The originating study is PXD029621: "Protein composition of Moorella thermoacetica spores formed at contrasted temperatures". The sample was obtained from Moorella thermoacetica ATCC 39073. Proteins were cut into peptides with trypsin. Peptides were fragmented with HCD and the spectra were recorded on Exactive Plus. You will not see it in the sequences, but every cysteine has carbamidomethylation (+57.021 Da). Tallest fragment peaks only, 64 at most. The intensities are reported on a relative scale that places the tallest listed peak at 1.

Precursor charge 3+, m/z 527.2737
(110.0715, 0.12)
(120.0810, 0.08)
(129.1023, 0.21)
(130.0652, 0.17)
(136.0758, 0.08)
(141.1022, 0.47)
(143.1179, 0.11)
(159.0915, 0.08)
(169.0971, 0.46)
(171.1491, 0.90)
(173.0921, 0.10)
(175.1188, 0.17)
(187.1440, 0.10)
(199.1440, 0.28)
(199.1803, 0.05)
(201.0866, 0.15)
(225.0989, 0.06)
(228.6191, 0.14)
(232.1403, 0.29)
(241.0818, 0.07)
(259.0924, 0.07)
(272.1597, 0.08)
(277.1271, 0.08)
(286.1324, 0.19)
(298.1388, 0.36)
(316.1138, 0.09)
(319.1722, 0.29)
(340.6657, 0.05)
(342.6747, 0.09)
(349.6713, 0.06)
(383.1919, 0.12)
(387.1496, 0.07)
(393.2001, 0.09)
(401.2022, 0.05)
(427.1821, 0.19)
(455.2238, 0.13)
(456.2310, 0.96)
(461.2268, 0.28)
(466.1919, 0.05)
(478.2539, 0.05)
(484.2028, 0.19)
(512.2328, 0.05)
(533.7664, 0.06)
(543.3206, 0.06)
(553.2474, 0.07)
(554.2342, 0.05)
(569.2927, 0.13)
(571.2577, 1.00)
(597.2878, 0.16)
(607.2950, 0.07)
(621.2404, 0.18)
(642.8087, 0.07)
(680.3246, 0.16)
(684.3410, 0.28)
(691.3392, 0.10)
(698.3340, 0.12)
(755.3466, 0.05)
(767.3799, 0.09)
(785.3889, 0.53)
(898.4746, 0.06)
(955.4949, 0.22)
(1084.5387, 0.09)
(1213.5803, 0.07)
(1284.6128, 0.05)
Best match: VVPAEEGITIN(deam)HSGR - 0.99
Mods: deamidation on N11 | Calculated mass: 1578.8002 Da | Mass error: -0.6 ppm | Intensity explained: 82% | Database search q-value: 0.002 | Residues whose order the peaks leave open: none
Identified fragments: 110.07 is imm. H, 141.10 is internal PA-CO, 169.10 is internal PA, 171.15 is a(2), 173.09 is internal AE-CO, 175.12 is y(1), 199.14 is b(2), 201.09 is internal AE, 225.10 is internal HS, 228.62 is y(4)++, 232.14 is y(2), 241.08 is internal EE-H2O, 259.09 is internal EE, 272.16 is internal GIT, 277.13 is y(5)-H2O++, 286.13 is y(5)++, 298.14 is internal PAE, 316.11 is internal EEG, 319.17 is y(3), 342.67 is y(6)++, 387.15 is internal AEEG, 393.20 is y(7)++, 401.20 is internal EGIT, 427.18 is internal PAEE, 456.23 is y(4), 461.23 is y(13)+++, 478.25 is y(9)++, 484.20 is internal PAEEG, 533.77 is y(10)-H2O++, 553.25 is y(5)-H2O, 554.23 is y(5)-NH3, 571.26 is y(5), 597.29 is internal PAEEGI, 607.30 is y(11)++, 642.81 is y(12)++, 684.34 is y(6), 691.34 is y(13)++, 767.38 is y(7)-H2O, 785.39 is y(7), 898.47 is y(8), 955.49 is y(9), 1084.54 is y(10), 1213.58 is y(11), 1284.61 is y(12)